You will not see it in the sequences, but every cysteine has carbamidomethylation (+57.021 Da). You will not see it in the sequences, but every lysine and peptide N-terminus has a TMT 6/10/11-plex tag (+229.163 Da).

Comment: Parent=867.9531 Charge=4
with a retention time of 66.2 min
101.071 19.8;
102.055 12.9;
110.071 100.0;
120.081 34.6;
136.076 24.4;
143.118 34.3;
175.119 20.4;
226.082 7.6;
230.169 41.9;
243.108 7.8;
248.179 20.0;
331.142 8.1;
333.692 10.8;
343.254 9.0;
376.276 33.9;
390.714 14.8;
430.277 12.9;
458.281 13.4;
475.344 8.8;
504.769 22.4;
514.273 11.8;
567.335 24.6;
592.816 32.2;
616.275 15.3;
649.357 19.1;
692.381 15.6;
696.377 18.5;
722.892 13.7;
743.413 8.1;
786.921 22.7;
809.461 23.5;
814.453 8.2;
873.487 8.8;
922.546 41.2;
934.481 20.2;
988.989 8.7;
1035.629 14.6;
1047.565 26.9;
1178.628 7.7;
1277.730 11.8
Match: FLSDANGLHLFQMGTDSQNQILLEHAALR
Confidence in the match: 98%
Modified residues: only the fixed ones | Molecular formula: C150[13C]4H243N42[15N]O46S | Matched intensity: 67% | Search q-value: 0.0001 | Source protein: Lysine-specific demethylase 3B (KDM3B, Q7LBC6) | Position in protein: 147-175 | Species: Homo sapiens
Peak identities: 110.071: immonium H, 230.169: whole tag, 922.546: y(8), 120.081: immonium F, 592.816: b(9) 2+, 1047.565: b(8), 567.335: y(5), 809.461: y(7), 786.921: b(12) 2+, 175.119: y(1), 934.481: b(7), 101.071: immonium Q, 649.357: b(10) 2+, 696.377: y(6), 692.381: b(4), 1035.629: y(9), 722.892: b(11) 2+, 430.277: y(4), 102.055: immonium E, 1277.730: y(11), 988.989: b(16) 2+, 243.108: int. QN

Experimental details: Species: Homo sapiens. Sample conditions: strain: A549; material: cells; time: 3 days after transfection; medium: DMEM with 10% fetal calf serum; mixed conditions: siControl and siKMT9alpha knock-down, 4 replicates each. Peptides were generated by digestion with trypsin. Spectra were acquired by HCD fragmentation; the instrument was Q Exactive.